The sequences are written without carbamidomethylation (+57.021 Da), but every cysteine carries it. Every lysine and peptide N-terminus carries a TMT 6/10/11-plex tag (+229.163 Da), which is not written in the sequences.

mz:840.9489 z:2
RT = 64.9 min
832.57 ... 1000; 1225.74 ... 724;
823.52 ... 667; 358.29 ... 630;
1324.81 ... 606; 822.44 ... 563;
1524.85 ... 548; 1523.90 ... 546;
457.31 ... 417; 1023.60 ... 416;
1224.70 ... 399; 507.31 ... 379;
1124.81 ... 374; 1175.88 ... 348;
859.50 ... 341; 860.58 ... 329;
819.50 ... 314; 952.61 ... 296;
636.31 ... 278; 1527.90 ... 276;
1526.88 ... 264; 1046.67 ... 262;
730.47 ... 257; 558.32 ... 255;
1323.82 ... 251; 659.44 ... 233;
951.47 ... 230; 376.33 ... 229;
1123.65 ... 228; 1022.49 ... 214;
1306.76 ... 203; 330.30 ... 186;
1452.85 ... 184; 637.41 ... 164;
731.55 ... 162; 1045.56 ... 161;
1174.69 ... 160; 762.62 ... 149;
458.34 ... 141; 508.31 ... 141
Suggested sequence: QVTTAEGEEMK
Confidence: 0.99
PTMs: only the fixed ones
Elemental formula: C65[13C]8H123N15[15N]2O25S
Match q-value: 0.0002
Source protein: Rho-related protein racB (PAPYR_7074, A0ABQ8UFD9)
Position in protein: 126-136
Fragment annotation: 330.30 = a1 | 358.29 = b1 | 376.33 = y1 | 457.31 = b2 | 458.34 = b2 13C | 507.31 = y2 | 508.31 = y2 13C | 558.32 = b3 | 636.31 = y3 | 659.44 = b4 | 730.47 = b5 | 822.44 = y5 | 859.50 = b6 | 951.47 = y6 | 1022.49 = y7 | 1045.56 = b8 | 1123.65 = y8 | 1174.69 = b9 | 1224.70 = y9 | 1323.82 = y10

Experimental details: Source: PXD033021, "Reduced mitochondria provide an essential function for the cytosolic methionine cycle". Sample: Paratrimastix pyriformis. Recorded for this sample: material: cells; tmt channels: differential centrifugation subcellular fractions (LOPIT). Peptides were generated by digestion with trypsin. Mass spectrometer: Orbitrap Fusion. Fragmentation method: CID. The fragment scans are low resolution (about ±0.5 m/z).